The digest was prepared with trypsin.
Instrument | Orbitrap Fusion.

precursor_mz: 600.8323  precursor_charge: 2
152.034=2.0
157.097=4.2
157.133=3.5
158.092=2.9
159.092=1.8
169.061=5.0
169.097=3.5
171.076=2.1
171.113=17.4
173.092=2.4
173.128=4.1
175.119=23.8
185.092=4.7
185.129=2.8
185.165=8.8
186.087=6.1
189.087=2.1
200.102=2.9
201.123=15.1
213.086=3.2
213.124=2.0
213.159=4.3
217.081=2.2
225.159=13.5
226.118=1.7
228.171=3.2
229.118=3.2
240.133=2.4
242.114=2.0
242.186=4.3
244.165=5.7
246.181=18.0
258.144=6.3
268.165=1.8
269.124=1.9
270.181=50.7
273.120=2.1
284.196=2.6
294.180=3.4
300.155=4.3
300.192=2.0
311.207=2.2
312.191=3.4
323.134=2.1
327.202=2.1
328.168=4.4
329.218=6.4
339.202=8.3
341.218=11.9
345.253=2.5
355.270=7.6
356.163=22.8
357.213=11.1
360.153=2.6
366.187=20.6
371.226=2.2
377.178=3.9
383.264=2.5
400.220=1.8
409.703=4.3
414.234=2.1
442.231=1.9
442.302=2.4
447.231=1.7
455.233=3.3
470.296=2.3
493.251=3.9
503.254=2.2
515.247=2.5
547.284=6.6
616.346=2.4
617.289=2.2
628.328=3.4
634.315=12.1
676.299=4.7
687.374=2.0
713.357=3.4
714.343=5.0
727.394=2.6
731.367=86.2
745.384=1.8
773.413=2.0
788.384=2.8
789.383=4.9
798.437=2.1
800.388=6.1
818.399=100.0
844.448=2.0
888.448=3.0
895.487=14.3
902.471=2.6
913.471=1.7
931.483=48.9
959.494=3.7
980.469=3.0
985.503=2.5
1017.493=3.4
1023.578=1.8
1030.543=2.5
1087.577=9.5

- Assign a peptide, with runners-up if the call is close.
  LGVISPSGLSDR 99%

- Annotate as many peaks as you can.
  157.097 [GV internal] | 158.092 [y1-NH3] | 171.113 [b2] | 173.128 [IS-CO internal] | 175.119 [y1] | 185.092 [SP internal] | 185.165 [VI-CO internal] | 201.123 [IS internal] | 213.159 [VI internal] | 240.133 [SGL-H2O internal] | 242.114 [PSG internal] | 242.186 [a3] | 258.144 [SGL internal] | 270.181 [b3] | 273.120 [y2-NH3] | 300.192 [VIS internal] | 355.270 [a4] | 357.213 [GVIS internal] | 360.153 [y3-NH3] | 366.187 [y7^2] | 377.178 [y3] | 383.264 [b4] | 409.703 [y8^2] | 442.231 [PSGLS internal] | 442.302 [a5] | 470.296 [b5] | 547.284 [y5] | 617.289 [y6-NH3] | 634.315 [y6] | 713.357 [y7-H2O] | 714.343 [y7-NH3] | 731.367 [y7] | 800.388 [y8-H2O] | 818.399 [y8] | 913.471 [y9-H2O] | 931.483 [y9] | 1030.543 [y10] | 1087.577 [y11]

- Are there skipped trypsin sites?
  Zero missed sites.

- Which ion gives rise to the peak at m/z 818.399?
  The signal at m/z 818.399 corresponds to y8, namely the last 8 residues (SPSGLSDR), charge 1+.